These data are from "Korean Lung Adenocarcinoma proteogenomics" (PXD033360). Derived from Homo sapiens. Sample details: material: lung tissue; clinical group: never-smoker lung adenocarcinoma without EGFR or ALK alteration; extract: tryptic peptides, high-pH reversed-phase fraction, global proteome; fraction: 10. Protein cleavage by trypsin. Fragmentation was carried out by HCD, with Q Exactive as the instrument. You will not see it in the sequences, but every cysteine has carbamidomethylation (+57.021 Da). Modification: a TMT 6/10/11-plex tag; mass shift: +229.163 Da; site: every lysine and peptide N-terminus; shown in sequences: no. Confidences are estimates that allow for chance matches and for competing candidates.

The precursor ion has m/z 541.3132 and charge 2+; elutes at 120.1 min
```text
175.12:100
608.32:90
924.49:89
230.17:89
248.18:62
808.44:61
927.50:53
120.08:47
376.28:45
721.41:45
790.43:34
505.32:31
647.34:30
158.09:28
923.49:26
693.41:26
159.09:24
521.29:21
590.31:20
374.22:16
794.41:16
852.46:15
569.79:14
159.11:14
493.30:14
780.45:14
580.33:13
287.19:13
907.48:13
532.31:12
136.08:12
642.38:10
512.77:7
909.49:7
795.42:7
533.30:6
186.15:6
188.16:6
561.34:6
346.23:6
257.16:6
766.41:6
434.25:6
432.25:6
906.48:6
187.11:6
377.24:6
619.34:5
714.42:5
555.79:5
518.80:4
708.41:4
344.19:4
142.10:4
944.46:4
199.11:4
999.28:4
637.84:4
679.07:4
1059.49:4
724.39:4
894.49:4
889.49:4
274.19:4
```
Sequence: GSFSLSVR
Match probability: 0.99
Modifications: only the fixed ones
Molecular formula: C45[13C]4H81N12[15N]O14
Precursor error: -1.1 ppm
Intensity explained: 55%
Bond coverage: 7 of 7
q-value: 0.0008
Neutral mass: 1080.612 Da
Peak labels: 120.08: imm. F; 158.09: y1-NH3; 159.11: int(SV-CO); 175.12: y1; 187.11: int(SV); 230.17: tag ion; 257.16: y2-NH3; 274.19: y2; 287.19: b1; 344.19: y3-NH3; 346.23: a2; 374.22: b2; 493.30: a3; 521.29: b3; 532.31: p-H2O++; 561.34: y5; 580.33: a4; 590.31: b4-H2O; 608.32: b4; 693.41: a5; 708.41: y6; 721.41: b5; 780.45: a6; 790.43: b6-H2O; 808.44: b6